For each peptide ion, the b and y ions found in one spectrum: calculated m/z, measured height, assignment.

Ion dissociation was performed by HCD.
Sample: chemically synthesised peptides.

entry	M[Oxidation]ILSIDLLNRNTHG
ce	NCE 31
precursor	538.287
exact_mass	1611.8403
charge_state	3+
m/z, intensidade, atribuição
213.098, 16.0, y2
261.127, 24.0, b2
314.146, 3.0, y3
374.211, 18.0, b3
406.212, 3.0, y7++
428.189, 2.0, y4
462.754, 23.0, y8++
520.268, 21.0, y9++
576.810, 19.0, y10++
584.290, 2.0, y5
620.326, 72.0, y11++
676.868, 100.0, y12++
698.333, 13.0, y6
700.882, 1.0, b12++
733.410, 9.0, y13++
811.417, 11.0, y7
924.501, 5.0, y8
1039.528, 9.0, y9
1152.612, 1.0, y10
1239.644, 1.0, y11
//

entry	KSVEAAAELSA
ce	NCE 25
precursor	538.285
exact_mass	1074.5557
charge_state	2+
m/z, intensidade, atribuição
177.087, 89.1, y2
290.171, 10.9, y3
329.182, 3.6, b7++
393.703, 16.4, b8++
419.214, 3.6, y4
444.245, 5.5, b4
450.245, 21.8, b9++
490.251, 3.6, y5
493.761, 45.5, b10++
515.282, 9.1, b5
586.320, 12.7, b6
657.357, 14.6, b7
761.368, 1.8, y8
786.399, 98.2, b8
899.483, 100.0, b9
986.515, 5.5, b10
//

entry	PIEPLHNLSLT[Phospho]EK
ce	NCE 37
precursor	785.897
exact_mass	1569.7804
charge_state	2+
m/z, intensidade, atribuição
147.113, 34.0, y1
211.144, 100.0, b2
276.155, 13.0, y2
340.187, 77.0, b3
401.216, 8.0, b7++
437.239, 11.0, b4
550.324, 7.0, b5
687.382, 16.0, b6
801.425, 7.0, b7
914.509, 11.0, b8
//

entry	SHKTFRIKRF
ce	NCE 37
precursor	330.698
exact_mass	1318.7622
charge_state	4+
m/z, intensidade, atribuição
161.597, 3.0, y2++
166.086, 12.0, y1
177.100, 7.0, b3++
225.098, 75.0, b2
289.517, 3.0, y6+++
322.187, 31.0, y2
353.193, 4.0, b3
360.237, 100.0, y5++
411.584, 5.0, y9+++
433.772, 55.0, y6++
450.282, 40.0, y3
484.295, 49.0, y7++
548.343, 24.0, y8++
563.366, 35.0, y4
//

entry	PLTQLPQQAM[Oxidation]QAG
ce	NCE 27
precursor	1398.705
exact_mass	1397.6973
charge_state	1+
m/z, intensidade, atribuição
422.170, 1.0, y4
440.250, 6.0, b4
553.334, 15.0, b5
621.266, 3.0, y6
650.387, 3.0, b6
778.446, 8.0, b7
846.377, 100.0, y8
906.504, 13.0, b8
959.461, 13.0, y9
977.541, 16.0, b9
1087.520, 2.0, y10
1124.577, 9.0, b10
1188.568, 6.0, y11
1252.635, 9.0, b11
1323.673, 13.0, b12
//

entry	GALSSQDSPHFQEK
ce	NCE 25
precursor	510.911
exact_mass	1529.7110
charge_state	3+
m/z, intensidade, atribuição
129.066, 9.0, b2
147.113, 2.0, y1
242.150, 10.0, b3
276.155, 2.0, y2
329.182, 4.0, b4
404.214, 2.0, y3
436.717, 3.0, y7++
494.230, 3.0, y8++
551.282, 3.0, y4
558.259, 7.0, y9++
601.775, 41.0, y10++
628.289, 1.0, b12++
645.291, 100.0, y11++
688.341, 1.0, y5
701.833, 28.0, y12++
785.394, 5.0, y6
872.426, 3.0, y7
987.453, 4.0, y8
//

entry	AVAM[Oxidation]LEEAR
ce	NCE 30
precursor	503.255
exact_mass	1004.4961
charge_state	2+
m/z, intensidade, atribuição
171.113, 49.0, b2
175.119, 30.0, y1
242.150, 20.0, b3
246.156, 20.0, y2
375.199, 15.0, y3
382.684, 21.0, y6++
389.185, 9.0, b4
418.203, 33.0, y7++
467.737, 8.0, y8++
504.241, 48.0, y4
617.325, 100.0, y5
764.361, 37.0, y6
835.398, 98.0, y7
934.466, 2.0, y8
//

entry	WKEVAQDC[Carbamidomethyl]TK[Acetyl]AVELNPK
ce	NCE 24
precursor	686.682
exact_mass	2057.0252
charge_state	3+
m/z, intensidade, atribuição
244.166, 19.0, y2
315.182, 6.0, b2
358.208, 6.0, y3
470.777, 19.0, y8++
471.293, 8.0, y4
521.301, 10.0, y9++
543.293, 7.0, b4
600.335, 40.0, y5
644.803, 8.0, b10++
658.829, 21.0, y11++
680.322, 25.0, b11++
699.404, 55.0, y6
742.388, 10.0, b6
758.377, 7.0, y13++
770.441, 100.0, y7
794.377, 17.0, b13++
940.546, 33.0, y8
1041.594, 9.0, y9
//

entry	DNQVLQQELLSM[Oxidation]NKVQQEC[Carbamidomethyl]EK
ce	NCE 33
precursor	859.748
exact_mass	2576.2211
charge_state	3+
m/z, intensidade, atribuição
147.113, 14.0, y1
230.077, 53.0, b2
276.155, 9.0, y2
358.136, 100.0, b3
436.186, 27.0, y3
457.204, 36.0, b4
565.229, 20.0, y4
581.780, 4.0, y9++
693.287, 20.0, y5
698.813, 10.0, y11++
755.355, 6.0, y12++
811.897, 11.0, y13++
821.346, 24.0, y6
876.419, 9.0, y14++
920.414, 27.0, y7
940.448, 18.0, y15++
1004.477, 7.0, y16++
1048.509, 7.0, y8
1061.019, 19.0, y17++
1162.552, 14.0, y9
1396.620, 18.0, y11
1509.704, 7.0, y12
//

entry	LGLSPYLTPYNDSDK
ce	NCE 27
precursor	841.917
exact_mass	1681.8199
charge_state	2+
m/z, intensidade, atribuição
147.113, 2.0, y1
171.113, 7.0, b2
262.140, 1.0, y2
284.197, 14.0, b3
349.172, 5.0, y3
371.229, 21.0, b4
464.199, 3.0, y4
468.282, 2.0, b5
578.242, 5.0, y5
631.345, 8.0, b6
656.806, 61.0, y11++
700.322, 24.0, y12++
741.305, 3.0, y6
744.429, 6.0, b7
838.358, 81.0, y7
845.477, 6.0, b8
939.405, 56.0, y8
1052.490, 27.0, y9
1215.553, 15.0, y10
1312.606, 100.0, y11
1399.638, 16.0, y12
1569.743, 1.0, y14
//

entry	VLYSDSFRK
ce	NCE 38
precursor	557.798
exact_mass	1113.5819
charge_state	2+
m/z, intensidade, atribuição
147.113, 4.0, y1
213.160, 28.0, b2
269.161, 2.0, y4++
303.214, 3.0, y2
326.674, 1.0, y5++
370.190, 5.0, y6++
450.282, 4.0, y3
451.722, 8.0, y7++
508.264, 3.0, y8++
537.314, 45.0, y4
652.341, 20.0, y5
739.373, 71.0, y6
902.437, 100.0, y7
1015.521, 17.0, y8
//

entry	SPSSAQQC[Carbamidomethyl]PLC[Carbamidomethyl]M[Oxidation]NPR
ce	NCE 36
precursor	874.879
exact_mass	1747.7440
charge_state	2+
m/z, intensidade, atribuição
175.119, 13.1, y1
185.092, 50.8, b2
272.124, 27.9, b3
272.172, 52.4, y2
359.156, 14.8, b4
386.215, 21.3, y3
430.193, 22.9, b5
452.212, 8.2, y7++
532.228, 1.6, y8++
533.250, 11.5, y4
558.252, 22.9, b6
686.310, 11.5, b7
693.281, 21.3, y5
806.365, 6.6, y6
903.418, 100.0, y7
1063.448, 50.8, y8
1191.507, 27.9, y9
1319.565, 11.5, y10
1390.602, 4.9, y11
1477.635, 1.6, y12
//

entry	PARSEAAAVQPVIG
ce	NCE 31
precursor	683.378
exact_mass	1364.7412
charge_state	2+
m/z, intensidade, atribuição
189.123, 12.0, y2
342.177, 2.0, b7++
377.696, 19.0, b8++
385.245, 36.0, y4
427.230, 14.0, b9++
491.259, 46.0, b10++
513.303, 3.0, y5
539.786, 30.0, b11++
589.320, 9.0, b12++
612.310, 2.0, b6
754.384, 24.0, b8
853.453, 31.0, b9
954.525, 4.0, y10
981.511, 100.0, b10
1177.632, 10.0, b12
//

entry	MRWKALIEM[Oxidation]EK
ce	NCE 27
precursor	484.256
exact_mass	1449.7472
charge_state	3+
m/z, intensidade, atribuição
147.113, 18.2, y1
288.149, 18.2, b2
301.665, 18.2, b4++
337.184, 54.5, b5++
389.704, 18.2, y6++
393.726, 63.6, b6++
423.191, 18.2, y3
450.268, 18.2, b7++
552.233, 72.7, y4
602.323, 72.7, b4
652.828, 9.1, b10++
665.317, 100.0, y5
673.360, 36.4, b5
778.401, 45.5, y6
786.444, 18.2, b6
849.439, 18.2, y7
//